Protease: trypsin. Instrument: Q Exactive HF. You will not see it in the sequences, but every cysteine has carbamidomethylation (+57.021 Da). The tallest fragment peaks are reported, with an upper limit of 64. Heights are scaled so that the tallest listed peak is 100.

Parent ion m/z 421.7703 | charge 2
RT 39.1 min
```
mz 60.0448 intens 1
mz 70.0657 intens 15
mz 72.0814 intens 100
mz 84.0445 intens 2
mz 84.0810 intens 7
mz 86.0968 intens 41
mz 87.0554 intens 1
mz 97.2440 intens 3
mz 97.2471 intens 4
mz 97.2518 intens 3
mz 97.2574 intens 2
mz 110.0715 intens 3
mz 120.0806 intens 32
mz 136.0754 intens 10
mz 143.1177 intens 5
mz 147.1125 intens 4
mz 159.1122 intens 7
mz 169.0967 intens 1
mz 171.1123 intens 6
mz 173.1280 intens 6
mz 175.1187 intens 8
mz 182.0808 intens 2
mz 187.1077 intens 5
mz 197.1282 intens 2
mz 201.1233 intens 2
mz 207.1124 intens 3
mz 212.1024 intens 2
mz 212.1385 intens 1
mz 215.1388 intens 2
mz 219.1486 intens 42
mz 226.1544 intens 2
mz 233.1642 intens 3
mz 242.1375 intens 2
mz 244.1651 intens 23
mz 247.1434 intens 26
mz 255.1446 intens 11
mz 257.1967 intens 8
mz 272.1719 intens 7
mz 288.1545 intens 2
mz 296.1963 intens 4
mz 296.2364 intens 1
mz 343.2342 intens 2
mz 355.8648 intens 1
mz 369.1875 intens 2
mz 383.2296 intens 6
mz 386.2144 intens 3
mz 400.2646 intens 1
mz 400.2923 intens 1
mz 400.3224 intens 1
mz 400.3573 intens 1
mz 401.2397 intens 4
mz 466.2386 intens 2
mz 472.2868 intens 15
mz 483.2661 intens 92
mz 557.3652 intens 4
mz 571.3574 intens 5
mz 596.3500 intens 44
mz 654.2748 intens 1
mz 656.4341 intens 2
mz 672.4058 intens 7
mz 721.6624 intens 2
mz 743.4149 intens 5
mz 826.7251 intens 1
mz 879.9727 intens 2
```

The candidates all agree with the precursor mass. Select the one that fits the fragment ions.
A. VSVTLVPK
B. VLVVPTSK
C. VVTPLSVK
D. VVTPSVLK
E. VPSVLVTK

A, peptide VSVTLVPK. Matched b and y ions stand at 6 for A, 1 for B, 1 for C, 1 for D and 3 for E.

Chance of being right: 98%
What each peak is: 72.0814 imm. V; 86.0968 imm. L/I; 244.1651 y2; 70.0657 imm. P; 84.0810 imm. K-NH3; 159.1122 a2; 187.1077 b2; 557.3652 y5; 401.2397 int SVTL; 147.1125 y1; 656.4341 y6; 343.2342 y3; 288.1545 int SVT; 226.1544 y2-H2O; 169.0967 b2-H2O; 60.0448 imm. S
Probably co-isolated: VFLPNPR/2 at m/z 421.75, with 175.1187 y1; 247.1434 b2; 272.1719 y2; 386.2144 y3; 483.2661 y4; 596.3500 y5; 743.4149 y6